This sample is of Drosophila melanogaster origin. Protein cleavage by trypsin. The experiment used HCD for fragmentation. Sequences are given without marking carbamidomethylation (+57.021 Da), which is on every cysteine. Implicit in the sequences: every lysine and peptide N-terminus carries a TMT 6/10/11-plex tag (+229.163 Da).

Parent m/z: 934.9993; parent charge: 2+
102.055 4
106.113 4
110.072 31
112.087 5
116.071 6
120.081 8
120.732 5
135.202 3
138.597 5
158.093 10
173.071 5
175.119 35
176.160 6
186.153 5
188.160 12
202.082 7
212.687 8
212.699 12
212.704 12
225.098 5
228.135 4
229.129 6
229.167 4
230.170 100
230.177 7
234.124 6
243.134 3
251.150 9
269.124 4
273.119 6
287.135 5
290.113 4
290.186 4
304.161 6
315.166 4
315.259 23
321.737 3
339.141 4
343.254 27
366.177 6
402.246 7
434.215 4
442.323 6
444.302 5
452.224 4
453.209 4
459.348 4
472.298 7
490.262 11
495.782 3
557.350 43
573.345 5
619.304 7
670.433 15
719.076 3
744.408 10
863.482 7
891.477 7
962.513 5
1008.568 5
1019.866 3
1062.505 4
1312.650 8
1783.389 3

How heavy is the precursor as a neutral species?
Applying (m/z − 1.00728) × 2 yields 1867.984 Da.

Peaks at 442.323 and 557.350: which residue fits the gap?
Observed 115.027, residue mass 115.027, matched to aspartate (D).

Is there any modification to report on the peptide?
The answer is no.

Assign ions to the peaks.
102.055 = imm E; 110.072 = imm H; 112.087 = imm R-NH3; 158.093 = y1-NH3; 175.119 = y1; 230.170 = tag ion; 287.135 = y2-NH3; 304.161 = y2; 315.166 = int. SNI; 315.259 = a1; 339.141 = int. HSN; 343.254 = b1; 366.177 = int. DLH; 442.323 = b2; 452.224 = int. LHSN; 453.209 = int. DLHS; 490.262 = y4; 495.782 = b7-H2O(2+); 557.350 = b3; 619.304 = y5; 670.433 = b4; 1008.568 = b7; 1062.505 = y9; 1312.650 = y11

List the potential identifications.
IVDLHSNIEESVER
Probability: 99%

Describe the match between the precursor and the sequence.
-0.1 ppm, based on a calculated m/z of 934.9994.

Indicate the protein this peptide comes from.
DNA replication licensing factor Mcm6 (Mcm6, Q9V461), residues 544 to 557.

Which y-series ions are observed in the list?
y1, y2, y4, y5, y9 and y11.

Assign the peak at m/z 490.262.
The annotation at m/z 490.262 is y4, which stands for the last 4 residues (SVER), charge 1+.